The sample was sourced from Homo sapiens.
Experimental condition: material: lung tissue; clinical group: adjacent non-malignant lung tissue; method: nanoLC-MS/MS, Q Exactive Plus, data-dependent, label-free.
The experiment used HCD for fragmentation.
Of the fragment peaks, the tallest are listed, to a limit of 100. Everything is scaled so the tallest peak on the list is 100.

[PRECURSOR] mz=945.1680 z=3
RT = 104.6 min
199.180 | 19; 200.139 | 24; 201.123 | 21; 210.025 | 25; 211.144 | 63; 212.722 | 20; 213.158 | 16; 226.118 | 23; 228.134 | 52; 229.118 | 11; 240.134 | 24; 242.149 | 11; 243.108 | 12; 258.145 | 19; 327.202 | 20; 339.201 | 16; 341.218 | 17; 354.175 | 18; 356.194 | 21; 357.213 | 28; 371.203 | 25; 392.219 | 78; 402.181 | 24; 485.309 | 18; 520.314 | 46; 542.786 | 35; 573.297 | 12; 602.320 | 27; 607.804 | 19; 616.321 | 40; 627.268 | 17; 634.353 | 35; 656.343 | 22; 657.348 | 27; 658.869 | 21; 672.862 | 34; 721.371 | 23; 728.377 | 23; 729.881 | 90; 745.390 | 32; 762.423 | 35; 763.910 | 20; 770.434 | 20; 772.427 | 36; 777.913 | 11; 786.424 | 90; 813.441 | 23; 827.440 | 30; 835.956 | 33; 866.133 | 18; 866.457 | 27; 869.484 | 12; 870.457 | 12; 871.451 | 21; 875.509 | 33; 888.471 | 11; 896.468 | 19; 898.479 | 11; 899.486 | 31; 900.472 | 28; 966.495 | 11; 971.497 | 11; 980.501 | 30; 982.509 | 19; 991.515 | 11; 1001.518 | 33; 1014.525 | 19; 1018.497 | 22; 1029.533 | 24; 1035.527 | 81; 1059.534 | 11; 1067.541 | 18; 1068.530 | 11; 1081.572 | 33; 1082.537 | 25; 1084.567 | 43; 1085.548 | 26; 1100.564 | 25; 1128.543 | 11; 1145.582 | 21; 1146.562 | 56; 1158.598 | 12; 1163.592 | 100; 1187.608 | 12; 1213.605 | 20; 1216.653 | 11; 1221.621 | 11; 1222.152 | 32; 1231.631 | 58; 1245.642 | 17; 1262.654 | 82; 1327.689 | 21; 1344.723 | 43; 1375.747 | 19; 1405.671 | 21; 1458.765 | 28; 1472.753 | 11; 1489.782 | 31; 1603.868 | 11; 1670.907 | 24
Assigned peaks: [(392.219, "y3"), (520.314, "y4"), (634.353, "y5"), (762.423, "y6"), (875.509, "y7"), (1035.527, "y8"), (1163.592, "y9"), (1262.654, "y10"), (1375.747, "y11"), (1489.782, "y12"), (745.390, "y12 2+"), (258.145, "b2"), (357.213, "b3"), (485.309, "b4"), (657.348, "b6"), (770.434, "b7"), (899.486, "b8"), (1084.567, "b10"), (542.786, "b10 2+"), (1231.631, "b11"), (616.321, "b11 2+"), (1344.723, "b12"), (672.862, "b12 2+"), (1458.765, "b13"), (729.881, "b13 2+"), (786.424, "b14 2+"), (1670.907, "b15"), (835.956, "b15 2+"), (1100.564, "b19 2+"), (1221.621, "b21 2+"), (1018.497, "y8-NH3"), (1146.562, "y9-NH3"), (1245.642, "y10-NH3"), (1472.753, "y12-NH3"), (240.134, "b2-H2O"), (339.201, "b3-H2O"), (1067.541, "b10-NH3"), (1213.605, "b11-H2O"), (607.804, "b11-NH3 2+"), (1327.689, "b12-NH3"), (721.371, "b13-NH3 2+"), (777.913, "b14-NH3 2+"), (827.440, "b15-NH3 2+"), (971.497, "b17-NH3 2+"), (200.139, "internal-LN-CO"), (201.123, "internal-EV-CO"), (211.144, "internal-PL"), (213.158, "internal-LV"), (228.134, "internal-LN"), (229.118, "internal-EV"), (242.149, "internal-IQ"), (243.108, "internal-QN"), (327.202, "internal-NLV"), (341.218, "internal-LNL"), (356.194, "internal-IQN"), (371.203, "internal-QNK"), (402.181, "internal-QC[Carbamidomethyl]I")]
ID: KEVKGDLENAFLNLVQC[Carbamidomethyl]IQNKPLY [secure]
Mass error: -0.8 ppm | Matched intensity: 69% | Bond coverage: 18 of 23 | Source protein: Annexin A2 (ANXA2, P07355) | Location: 246-269 | Organism: Homo sapiens | Precursor neutral mass: 2832.482 Da | Residues whose order the peaks leave open: K1-E2, G5-D6, N9-A10, P22-Y24